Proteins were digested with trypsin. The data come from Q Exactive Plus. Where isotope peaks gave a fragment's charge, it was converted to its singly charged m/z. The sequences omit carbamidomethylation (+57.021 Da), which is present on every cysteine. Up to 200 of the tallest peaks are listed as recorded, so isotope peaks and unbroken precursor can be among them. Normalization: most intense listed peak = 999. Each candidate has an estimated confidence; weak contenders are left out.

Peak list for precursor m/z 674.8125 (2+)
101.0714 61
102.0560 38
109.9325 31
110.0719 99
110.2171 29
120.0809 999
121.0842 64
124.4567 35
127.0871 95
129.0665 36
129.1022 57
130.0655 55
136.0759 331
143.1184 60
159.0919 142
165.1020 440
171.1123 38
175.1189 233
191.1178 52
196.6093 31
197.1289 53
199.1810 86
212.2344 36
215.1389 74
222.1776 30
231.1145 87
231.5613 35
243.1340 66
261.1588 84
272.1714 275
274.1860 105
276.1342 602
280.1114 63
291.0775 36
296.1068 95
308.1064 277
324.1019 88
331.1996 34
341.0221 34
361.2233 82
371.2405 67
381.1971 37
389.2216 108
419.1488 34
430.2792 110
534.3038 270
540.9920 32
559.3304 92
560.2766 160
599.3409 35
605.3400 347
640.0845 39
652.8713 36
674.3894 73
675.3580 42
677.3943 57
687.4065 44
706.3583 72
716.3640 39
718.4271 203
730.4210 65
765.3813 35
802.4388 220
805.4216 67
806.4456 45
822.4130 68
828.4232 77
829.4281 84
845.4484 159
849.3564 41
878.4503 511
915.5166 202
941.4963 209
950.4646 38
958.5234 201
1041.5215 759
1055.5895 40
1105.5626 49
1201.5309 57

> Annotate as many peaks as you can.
[(120.0809, "immonium F"), (121.0842, "immonium F M+1"), (136.0759, "immonium Y"), (175.1189, "y1"), (197.1289, "internal VP"), (272.1714, "y2"), (280.1114, "a2"), (296.1068, "internal CY-CO"), (308.1064, "b2"), (324.1019, "internal CY"), (371.2405, "y3"), (534.3038, "y4"), (605.3400, "y5"), (718.4271, "y6"), (878.4503, "y7"), (1041.5215, "y8")]

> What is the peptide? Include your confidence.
{"FCYCLAYVPR": "99%"}

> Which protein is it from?
NAD-specific glutamate dehydrogenase (gdhB, Q9HZE0), residues 418 to 427.